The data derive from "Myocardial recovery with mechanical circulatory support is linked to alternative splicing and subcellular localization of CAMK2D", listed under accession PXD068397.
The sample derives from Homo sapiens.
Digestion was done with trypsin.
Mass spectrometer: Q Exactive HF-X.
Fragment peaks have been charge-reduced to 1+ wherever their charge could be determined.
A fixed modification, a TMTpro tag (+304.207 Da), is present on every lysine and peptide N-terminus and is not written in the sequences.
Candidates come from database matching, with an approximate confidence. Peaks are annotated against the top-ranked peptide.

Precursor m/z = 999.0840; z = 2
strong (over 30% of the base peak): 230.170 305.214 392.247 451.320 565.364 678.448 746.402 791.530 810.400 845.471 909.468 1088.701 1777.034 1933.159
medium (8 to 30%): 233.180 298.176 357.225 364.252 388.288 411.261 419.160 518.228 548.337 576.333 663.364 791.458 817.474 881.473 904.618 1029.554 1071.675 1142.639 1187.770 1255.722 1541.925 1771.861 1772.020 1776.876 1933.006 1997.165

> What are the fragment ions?
451.32 = y1+; 565.36 = y2+; 678.45 = y3+; 791.53 = y4+; 904.62 = y5+; 1088.70 = y7+; 1187.77 = y8+; 392.25 = b1+; 576.33 = b3+; 663.36 = b4+; 810.40 = b5+; 909.47 = b6+; 1071.68 = y7-NH3+; 1541.93 = y12-CH4SO+; 746.40 = b5-CH4SO+; 845.47 = b6-CH4SO+; 1029.55 = b8-CH4SO+; 1142.64 = b9-CH4SO+; 1255.72 = b10-CH4SO+; 364.25 = a1+; 548.34 = a3+; 881.47 = a6+; 1997.17 = parent+; 298.18 = int(PSI); 411.26 = int(PSIL); 419.16 = int(PSSM[+15.9949]); 518.23 = int(PSSM[+15.9949]V); 305.21 = cleaved tag

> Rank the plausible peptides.
SPSSM[+15.9949]VPSILINK, near certain

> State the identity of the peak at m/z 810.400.
The peak at m/z 810.400 is b5+: the first 5 residues (SPSSM), charge 1+.